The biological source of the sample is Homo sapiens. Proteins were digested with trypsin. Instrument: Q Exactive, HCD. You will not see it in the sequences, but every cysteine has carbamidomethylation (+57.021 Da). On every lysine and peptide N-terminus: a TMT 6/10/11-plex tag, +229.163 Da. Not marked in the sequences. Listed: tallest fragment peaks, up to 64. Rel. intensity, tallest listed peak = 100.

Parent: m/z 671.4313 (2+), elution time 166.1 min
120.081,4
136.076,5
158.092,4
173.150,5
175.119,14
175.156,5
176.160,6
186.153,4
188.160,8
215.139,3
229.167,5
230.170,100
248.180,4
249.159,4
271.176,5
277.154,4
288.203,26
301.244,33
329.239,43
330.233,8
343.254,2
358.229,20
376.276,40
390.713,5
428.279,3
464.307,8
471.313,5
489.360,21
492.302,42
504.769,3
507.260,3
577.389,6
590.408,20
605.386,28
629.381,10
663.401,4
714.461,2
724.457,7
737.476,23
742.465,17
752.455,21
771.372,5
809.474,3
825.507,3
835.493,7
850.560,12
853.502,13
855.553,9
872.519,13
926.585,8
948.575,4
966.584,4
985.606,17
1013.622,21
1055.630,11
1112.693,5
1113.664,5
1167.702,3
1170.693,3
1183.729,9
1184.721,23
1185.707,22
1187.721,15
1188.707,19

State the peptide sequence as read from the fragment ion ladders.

The 2+ precursor at m/z 671.4313 corresponds to a neutral mass of 1340.848 Da.

y ladder as read from the C-terminus, with water plus a proton (19.018) as the base:
y1 376.276: +357.258 = K(+229.16)
y2 489.360: +113.084 = L/I
y3 590.408: +101.048 = T
y4 737.476: +147.068 = F
y5 850.560: +113.084 = L/I
y6 1013.622: +163.062 = Y
Step from the last y ion to MH+: 328.23 = V with the terminal +229.16

b series read N-terminus first; origin at a proton (1.007):
b1 329.239: +328.232 = V with the terminal +229.16
b2 492.302: +163.063 = Y
b3 605.386: +113.084 = L/I
b4 752.455: +147.069 = F
b5 853.502: +101.047 = T
b6 966.584: +113.082 = L/I
Between the last b ion and the whole peptide (MH+ - H2O): 357.26 = K(+229.16)

This spectrum was matched to VYLFTIK, which has a computed mass of 1340.847 Da. The steps do not tell L from I, so the letters chosen there are not shown by the ladders.

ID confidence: 99%
Annotated peaks:
m/z 120.081: imm F
m/z 136.076: imm Y
m/z 215.139: int(TI)
m/z 230.170: tag ion
m/z 249.159: int(YL-CO)
m/z 277.154: int(YL)
m/z 301.244: a(1)
m/z 329.239: b(1)
m/z 376.276: y(1)
m/z 464.307: a(2)
m/z 489.360: y(2)
m/z 492.302: b(2)
m/z 577.389: a(3)
m/z 590.408: y(3)
m/z 605.386: b(3)
m/z 724.457: a(4)
m/z 737.476: y(4)
m/z 752.455: b(4)
m/z 825.507: a(5)
m/z 835.493: b(5)-H2O
m/z 850.560: y(5)
m/z 853.502: b(5)
m/z 948.575: b(6)-H2O
m/z 966.584: b(6)
m/z 1013.622: y(6)